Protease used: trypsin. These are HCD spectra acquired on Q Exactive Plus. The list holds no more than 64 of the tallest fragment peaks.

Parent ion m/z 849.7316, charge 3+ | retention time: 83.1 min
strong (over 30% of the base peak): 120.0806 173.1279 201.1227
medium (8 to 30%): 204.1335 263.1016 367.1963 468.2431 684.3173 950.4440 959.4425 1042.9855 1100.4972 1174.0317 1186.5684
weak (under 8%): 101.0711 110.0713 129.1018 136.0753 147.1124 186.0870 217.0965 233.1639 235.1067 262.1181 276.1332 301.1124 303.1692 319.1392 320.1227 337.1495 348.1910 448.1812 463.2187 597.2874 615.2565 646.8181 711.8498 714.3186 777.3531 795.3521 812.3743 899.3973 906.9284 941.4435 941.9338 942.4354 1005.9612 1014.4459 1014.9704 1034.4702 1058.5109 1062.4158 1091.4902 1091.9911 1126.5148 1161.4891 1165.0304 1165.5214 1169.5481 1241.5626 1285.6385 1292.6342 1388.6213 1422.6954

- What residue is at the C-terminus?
  It is lysine (K).

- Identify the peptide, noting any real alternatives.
  SLFDGQSDFQHVQVFQSETYGK
Chance of being right: 99%

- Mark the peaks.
  173.1279 a_2, 120.0806 Imm-F, 201.1227 b_2, 1100.4972 y_19 2+, 1042.9855 y_18 2+, 950.4440 y_16 2+, 1174.0317 y_20 2+, 263.1016 int FD, 959.4425 y_8, 1186.5684 y_10, 204.1335 y_2, 367.1963 y_3, 684.3173 y_6, 468.2431 y_4, 1058.5109 y_9, 235.1067 int FD-CO, 1285.6385 y_11, 906.9284 y_15 2+, 1091.9911 y_19-NH3 2+, 711.8498 y_12 2+, 1422.6954 y_12, 812.3743 y_7, 1005.9612 y_17-NH3 2+, 1165.5214 y_20-NH3 2+, 348.1910 b_3, 1034.4702 y_18-NH3 2+, 129.1018 y_1-H2O, 147.1124 y_1, 597.2874 y_5, 101.0711 Imm-Q, 110.0713 Imm-H, 136.0753 Imm-Y, 1169.5481 y_10-NH3, 1165.0304 y_20-H2O 2+, 320.1227 int FDG, 448.1812 int FDGQ, 463.2187 b_4, 1091.4902 y_19-H2O 2+, 186.0870 int GQ, 942.4354 y_16-NH3 2+ isotope, 276.1332 int FQ, 301.1124 int DGQ, 795.3521 y_7-NH3, 941.9338 y_16-NH3 2+

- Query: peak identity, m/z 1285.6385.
  The peak at m/z 1285.6385 is the ion y_11, which here means the last 11 residues (VQVFQSETYGK), charge 1+.